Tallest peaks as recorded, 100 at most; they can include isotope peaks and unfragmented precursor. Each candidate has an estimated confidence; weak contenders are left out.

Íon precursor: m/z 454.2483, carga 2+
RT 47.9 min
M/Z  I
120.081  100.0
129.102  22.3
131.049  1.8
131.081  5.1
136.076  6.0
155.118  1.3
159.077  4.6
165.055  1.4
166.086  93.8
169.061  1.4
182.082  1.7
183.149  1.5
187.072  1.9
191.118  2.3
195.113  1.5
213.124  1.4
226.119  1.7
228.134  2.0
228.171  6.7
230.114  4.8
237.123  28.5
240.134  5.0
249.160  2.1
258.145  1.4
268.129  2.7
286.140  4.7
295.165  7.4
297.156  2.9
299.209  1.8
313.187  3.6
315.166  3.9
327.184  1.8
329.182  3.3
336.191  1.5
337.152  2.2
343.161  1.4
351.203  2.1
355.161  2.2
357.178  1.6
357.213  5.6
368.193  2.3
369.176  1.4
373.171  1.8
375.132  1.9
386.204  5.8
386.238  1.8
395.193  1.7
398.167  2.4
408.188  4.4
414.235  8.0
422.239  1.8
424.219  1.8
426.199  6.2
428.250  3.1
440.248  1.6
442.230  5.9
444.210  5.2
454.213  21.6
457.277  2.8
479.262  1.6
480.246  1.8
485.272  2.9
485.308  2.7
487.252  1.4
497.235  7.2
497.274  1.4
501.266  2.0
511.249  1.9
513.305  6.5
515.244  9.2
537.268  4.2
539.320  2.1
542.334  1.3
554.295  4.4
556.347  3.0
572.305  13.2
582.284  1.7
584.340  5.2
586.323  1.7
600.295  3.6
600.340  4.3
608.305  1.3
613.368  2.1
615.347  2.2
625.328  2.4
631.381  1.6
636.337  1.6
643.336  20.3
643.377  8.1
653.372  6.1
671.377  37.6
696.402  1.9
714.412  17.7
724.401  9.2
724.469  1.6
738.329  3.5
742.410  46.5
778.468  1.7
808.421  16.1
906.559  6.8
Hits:
1. VKEGVSAAF: near certain
Elemental formula: C41H66N10O13
Precursor mass error: +1.1 ppm
Intensity explained: 63%
Cleavages seen: 8 of 8
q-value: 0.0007
Protein match: eIF5-mimic protein 2 (BZW1, Q7L1Q6)
Species: Homo sapiens
Stretches of unproven order: none
Identified fragments: immonium F 120.081, internal SA-CO 131.081, internal SA 159.077, y1 166.086, internal EG-H2O 169.061, internal EG 187.072, b2 228.171, internal SAA 230.114, y2 237.123, internal KE-H2O 240.134, internal KE 258.145, internal EGV-H2O 268.129, internal EGV 286.140, internal KEG-H2O 297.156, internal KEG 315.166, b7-H2O++ 327.184, internal VSAA 329.182, b7++ 336.191, b3 357.213, internal EGVS 373.171, a4 386.238, y4 395.193, b4 414.235, a5 485.308, b5 513.305, b6 600.340, a7 643.377, b7 671.377, a8 714.412, b8-H2O 724.401, b8 742.410, y8 808.421

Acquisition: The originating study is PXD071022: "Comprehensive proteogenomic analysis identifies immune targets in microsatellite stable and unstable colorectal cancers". Source species: Homo sapiens. The sample: material: primary tumor tissue (colon); clinical group: colorectal adenocarcinoma; extract: HLA class I peptides (W6/32 immunoprecipitation). Digestion protocol: none (no protease). Source instrument: Orbitrap Ascend.